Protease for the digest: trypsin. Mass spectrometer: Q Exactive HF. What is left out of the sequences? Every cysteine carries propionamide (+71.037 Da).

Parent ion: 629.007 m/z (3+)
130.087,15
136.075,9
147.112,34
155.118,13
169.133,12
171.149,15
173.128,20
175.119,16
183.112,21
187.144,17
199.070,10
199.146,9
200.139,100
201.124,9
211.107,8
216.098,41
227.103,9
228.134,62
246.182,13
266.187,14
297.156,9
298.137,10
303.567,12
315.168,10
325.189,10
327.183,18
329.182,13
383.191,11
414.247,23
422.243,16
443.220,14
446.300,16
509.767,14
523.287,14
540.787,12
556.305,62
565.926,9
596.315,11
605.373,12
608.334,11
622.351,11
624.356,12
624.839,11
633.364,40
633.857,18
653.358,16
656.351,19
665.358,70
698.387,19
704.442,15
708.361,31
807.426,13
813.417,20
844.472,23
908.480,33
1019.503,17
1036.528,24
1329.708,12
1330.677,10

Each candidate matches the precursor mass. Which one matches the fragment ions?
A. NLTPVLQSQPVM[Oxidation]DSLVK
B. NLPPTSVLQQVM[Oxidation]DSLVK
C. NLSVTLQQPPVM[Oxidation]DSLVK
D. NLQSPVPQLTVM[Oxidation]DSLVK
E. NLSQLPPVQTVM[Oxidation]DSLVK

Option: E; peptide: NLSQLPPVQTVM[Oxidation]DSLVK.

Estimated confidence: 99%
Labelled peaks:
  130.087 y1-NH3
  147.112 y1
  173.128 int LS-CO
  183.112 int LS-H2O
  200.139 a2
  201.124 int LS
  211.107 b2-NH3
  216.098 int SQ
  228.134 b2
  246.182 y2
  297.156 b3-H2O
  298.137 b3-NH3
  315.168 b3
  325.189 int PVQ
  329.182 int LSQ
  422.243 int PPVQ
  443.220 b4
  446.300 y4
  509.767 y9-H2O²⁺
  523.287 int PPVQT
  556.305 b5
  653.358 b6
  656.351 y12-H2O²⁺
  665.358 y12²⁺
  708.361 y6
  807.426 y7
  844.472 y8-CH4SO
  908.480 y8
  1019.503 y9-NH3
  1036.528 y9
  1329.708 y12